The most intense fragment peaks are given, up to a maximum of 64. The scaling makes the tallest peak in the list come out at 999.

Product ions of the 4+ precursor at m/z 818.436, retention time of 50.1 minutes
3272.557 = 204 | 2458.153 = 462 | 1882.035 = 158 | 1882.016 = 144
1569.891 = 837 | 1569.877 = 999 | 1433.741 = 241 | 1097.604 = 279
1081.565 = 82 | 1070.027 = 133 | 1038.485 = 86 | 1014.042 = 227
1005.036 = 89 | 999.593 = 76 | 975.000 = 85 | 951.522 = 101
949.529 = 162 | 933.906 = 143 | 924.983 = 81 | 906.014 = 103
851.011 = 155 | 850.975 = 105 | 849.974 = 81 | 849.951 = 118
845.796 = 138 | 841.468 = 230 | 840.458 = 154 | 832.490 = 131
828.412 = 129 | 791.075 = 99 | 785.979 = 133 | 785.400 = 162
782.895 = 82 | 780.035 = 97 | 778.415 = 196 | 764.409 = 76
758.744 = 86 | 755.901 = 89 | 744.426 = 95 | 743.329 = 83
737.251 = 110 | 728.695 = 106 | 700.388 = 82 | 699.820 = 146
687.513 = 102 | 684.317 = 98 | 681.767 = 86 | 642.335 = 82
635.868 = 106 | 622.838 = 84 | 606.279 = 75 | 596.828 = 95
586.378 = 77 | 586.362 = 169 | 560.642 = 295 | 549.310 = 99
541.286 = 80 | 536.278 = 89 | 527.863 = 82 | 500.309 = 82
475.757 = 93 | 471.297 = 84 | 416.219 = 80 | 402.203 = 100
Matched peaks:
- y5, 586.362
- y9^2, 471.297
- y12^2, 635.868
- y15, 1569.877
- y17^2, 906.014
- y18^2, 949.529
- y19^2, 1014.042
- b8, 828.412
- b11, 1097.604
- b11^2, 549.310
- b12^2, 622.838
- b24, 2458.153
- y16-18^2, 840.458
- y19-18^2, 1005.036
- b15-18^2, 778.415
Best hit: SKPETGEVIGVFESLQPSDTDLGAKVPKDVK [high, 90%]
Mods: none | Elemental formula: C144H236N36O50 | Neutral mass: 3269.715 Da

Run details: The sample is from Arabidopsis thaliana. Sample conditions: material: seedlings; time: 10 days; extract: anti-GFP immunoprecipitation. Digested with trypsin. Setup: timsTOF Pro, CID.